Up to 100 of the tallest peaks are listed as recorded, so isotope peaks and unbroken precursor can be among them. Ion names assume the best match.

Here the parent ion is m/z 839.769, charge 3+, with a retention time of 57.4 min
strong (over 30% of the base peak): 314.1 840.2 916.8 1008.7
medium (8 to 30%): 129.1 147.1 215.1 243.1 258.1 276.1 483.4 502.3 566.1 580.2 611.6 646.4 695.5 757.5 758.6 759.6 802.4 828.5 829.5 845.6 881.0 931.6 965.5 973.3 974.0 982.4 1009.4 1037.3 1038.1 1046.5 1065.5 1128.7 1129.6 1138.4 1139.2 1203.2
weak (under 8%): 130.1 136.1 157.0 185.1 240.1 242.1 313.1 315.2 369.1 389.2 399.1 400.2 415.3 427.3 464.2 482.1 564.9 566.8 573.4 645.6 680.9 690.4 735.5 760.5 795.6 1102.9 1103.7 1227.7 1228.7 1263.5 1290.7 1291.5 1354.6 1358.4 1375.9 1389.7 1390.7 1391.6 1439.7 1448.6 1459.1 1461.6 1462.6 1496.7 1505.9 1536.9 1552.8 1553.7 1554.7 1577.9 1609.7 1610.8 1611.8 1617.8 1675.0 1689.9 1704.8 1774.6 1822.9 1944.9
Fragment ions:
  147.1 y1
  276.1 y2
  389.2 y3
  502.3 y4
  573.4 y5
  757.5 y7
  828.5 y8
  415.3 y8 2+
  965.5 y9
  483.4 y9 2+
  1128.7 y10
  564.9 y10 2+
  1227.7 y11
  931.6 y16 2+
  982.4 y17 2+
  1046.5 y18 2+
  1102.9 y19 2+
  735.5 y19 3+
  1138.4 y20 2+
  802.4 y21 3+
  243.1 b2
  314.1 b3
  427.3 b4
  580.2 b10 2+
  1290.7 b11
  1389.7 b12
  695.5 b12 2+
  464.2 b12 3+
  1552.8 b13
  1689.9 b14
  845.6 b14 2+
  881.0 b15 2+
  916.8 b16 2+
  611.6 b16 3+
  1944.9 b17
  973.3 b17 2+
  1008.7 b18 2+
  1065.5 b19 2+
  129.1 y1-H2O
  258.1 y2-H2O
  215.1 a2
  136.1 Y immonium
  829.5 y8 iso1
  1129.6 y10 iso1
  1228.7 y11 iso1
  1390.7 b12 iso1
Candidate peptides:
- IEALQTHDNHMVYHAALALIEK (confidence 99%)
Modifications: none
Monoisotopic mass: 2516.2846 Da
Intensity explained: 59%
Backbone bonds with an ion: 18 of 21
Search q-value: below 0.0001
Measured neutral mass: 2516.285 Da

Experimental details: Biological source: Xenopus laevis. Conditions of this sample: material: egg extract; extract: biotinylated H3.3 N-terminal tail peptide pull-down, streptavidin beads. Cleavage enzyme: trypsin. The mass spectrometer used was Orbitrap Fusion, with HCD as the fragmentation method. Fragments were measured at unit resolution, so match them within 0.5 m/z.